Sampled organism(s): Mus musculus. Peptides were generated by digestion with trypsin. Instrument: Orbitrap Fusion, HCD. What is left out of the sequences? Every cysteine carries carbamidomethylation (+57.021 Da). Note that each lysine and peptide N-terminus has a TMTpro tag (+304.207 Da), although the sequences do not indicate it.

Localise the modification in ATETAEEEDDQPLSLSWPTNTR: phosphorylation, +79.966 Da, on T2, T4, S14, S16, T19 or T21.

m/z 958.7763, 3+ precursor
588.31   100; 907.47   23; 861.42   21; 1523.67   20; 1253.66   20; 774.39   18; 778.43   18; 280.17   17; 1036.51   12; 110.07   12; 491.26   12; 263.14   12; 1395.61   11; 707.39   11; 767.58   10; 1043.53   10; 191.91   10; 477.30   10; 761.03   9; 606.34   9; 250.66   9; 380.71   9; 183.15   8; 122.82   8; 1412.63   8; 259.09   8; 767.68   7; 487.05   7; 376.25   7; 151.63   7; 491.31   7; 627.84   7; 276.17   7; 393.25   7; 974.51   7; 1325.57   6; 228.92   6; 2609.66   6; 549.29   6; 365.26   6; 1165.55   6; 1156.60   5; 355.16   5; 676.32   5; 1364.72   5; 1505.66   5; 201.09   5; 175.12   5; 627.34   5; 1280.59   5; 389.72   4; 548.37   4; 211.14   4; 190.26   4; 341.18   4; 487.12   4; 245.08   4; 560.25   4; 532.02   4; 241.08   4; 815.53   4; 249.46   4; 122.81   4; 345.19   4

The modification sits at S14, so the peptide is ATETAEEEDDQPLS(ph)LSWPTNTR. A modification at S14 accounts for y7 at 861.42 and y8 at 974.51, whereas one at S16 does not. Supporting ion data: y5 at 588.31, y6 at 774.39 and y7 at 861.42. Fit: S14, not T19. y5 at 588.31, y6 at 774.39 and y7 at 861.42 can be explained by S14 but not by T21.

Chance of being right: 99%
Marked peaks: 175.12 [y1], 183.15 [int. PL-CO], 201.09 [int. AE], 211.14 [int. PL], 241.08 [int. EE-H2O], 245.08 [int. ED], 259.09 [int. EE], 276.17 [y2], 376.25 [b1], 477.30 [b2], 491.26 [y4], 588.31 [y5], 606.34 [b3], 627.34 [y11-H3PO4 2+], 627.84 [y11-H3PO4 2+ iso1], 676.32 [y11 2+], 707.39 [b4], 774.39 [y6], 778.43 [b5], 861.42 [y7], 907.47 [b6], 974.51 [y8], 1036.51 [b7], 1043.53 [y9-H3PO4], 1156.60 [y10-H3PO4], 1165.55 [b8], 1253.66 [y11-H3PO4], 1280.59 [b9], 1395.61 [b10], 1505.66 [b11-H2O], 1523.67 [b11]